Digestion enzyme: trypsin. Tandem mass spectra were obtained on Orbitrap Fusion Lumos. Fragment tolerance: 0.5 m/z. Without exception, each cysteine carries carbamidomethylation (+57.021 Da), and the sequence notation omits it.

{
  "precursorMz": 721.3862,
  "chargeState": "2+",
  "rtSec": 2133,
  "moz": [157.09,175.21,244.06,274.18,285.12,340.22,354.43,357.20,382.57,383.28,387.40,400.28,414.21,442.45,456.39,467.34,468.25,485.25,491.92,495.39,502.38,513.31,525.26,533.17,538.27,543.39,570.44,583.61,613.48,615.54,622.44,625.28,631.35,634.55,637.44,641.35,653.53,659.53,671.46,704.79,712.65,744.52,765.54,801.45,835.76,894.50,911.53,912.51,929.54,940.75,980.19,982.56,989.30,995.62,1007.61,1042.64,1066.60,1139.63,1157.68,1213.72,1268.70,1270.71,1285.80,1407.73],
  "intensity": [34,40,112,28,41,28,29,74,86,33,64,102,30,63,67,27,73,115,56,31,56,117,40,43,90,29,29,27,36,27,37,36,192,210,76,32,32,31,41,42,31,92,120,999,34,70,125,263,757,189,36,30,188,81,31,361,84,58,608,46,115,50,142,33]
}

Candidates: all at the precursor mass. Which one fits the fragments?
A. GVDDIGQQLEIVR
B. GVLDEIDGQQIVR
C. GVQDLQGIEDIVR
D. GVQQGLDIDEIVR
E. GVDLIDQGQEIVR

C. The b and y ion matches total 5 for A, 5 for B, 17 for C, 10 for D and 6 for E.

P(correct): 0.99
Fragment annotation:
- y1, 175.21
- y2, 274.18
- b3, 285.12
- b4-NH3, 383.28
- y3, 387.40
- b4, 400.28
- a5 or y4-NH3, 485.25
- b5-H2O, 495.39
- y4, 502.38
- b5, 513.31
- y5, 631.35
- y11-H2O²⁺, 634.55
- b6, 641.35
- y6, 744.52
- y7, 801.45
- y8-H2O, 911.53
- y8-NH3 or a9, 912.51
- y8, 929.54
- y9, 1042.64
- y10-H2O, 1139.63
- y10, 1157.68
- y11-NH3, 1268.70
- y11, 1285.80